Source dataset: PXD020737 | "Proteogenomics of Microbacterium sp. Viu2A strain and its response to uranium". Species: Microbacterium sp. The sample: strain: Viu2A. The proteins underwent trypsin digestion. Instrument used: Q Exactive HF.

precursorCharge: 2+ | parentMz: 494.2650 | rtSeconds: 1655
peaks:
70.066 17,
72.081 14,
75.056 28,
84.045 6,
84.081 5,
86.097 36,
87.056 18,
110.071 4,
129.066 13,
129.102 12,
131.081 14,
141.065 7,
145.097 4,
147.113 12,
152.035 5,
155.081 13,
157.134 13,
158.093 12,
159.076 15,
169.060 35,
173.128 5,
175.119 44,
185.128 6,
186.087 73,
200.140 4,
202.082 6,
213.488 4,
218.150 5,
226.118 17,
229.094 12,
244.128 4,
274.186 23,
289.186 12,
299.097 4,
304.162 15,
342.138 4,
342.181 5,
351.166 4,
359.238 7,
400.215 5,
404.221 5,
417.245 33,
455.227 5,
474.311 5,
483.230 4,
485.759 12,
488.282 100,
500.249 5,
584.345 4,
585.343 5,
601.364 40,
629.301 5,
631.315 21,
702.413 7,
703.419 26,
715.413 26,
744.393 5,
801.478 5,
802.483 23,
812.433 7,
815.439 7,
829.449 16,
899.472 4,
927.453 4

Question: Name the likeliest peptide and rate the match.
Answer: ASNNLAIER (0.99)

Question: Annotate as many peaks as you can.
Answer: 175.119 y1; 304.162 y2; 417.245 y3; 488.282 y4; 601.364 y5; 715.413 y6; 829.449 y7; 159.076 b2; 500.249 b5; 158.093 y1-NH3; 400.215 y3-NH3; 584.345 y5-NH3; 812.433 y7-NH3; 899.472 y8-NH3; 141.065 b2-H2O; 131.081 a2; 485.759 parent-NH3 2+; 157.134 LA-CO internal; 185.128 LA internal; 202.082 SN internal; 229.094 NN internal; 84.045 imm. E-H2O; 86.097 imm. L/I; 87.056 imm. N

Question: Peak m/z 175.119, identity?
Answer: At m/z 175.119 the ion is y1, which denotes the last residue (R), charge 1+.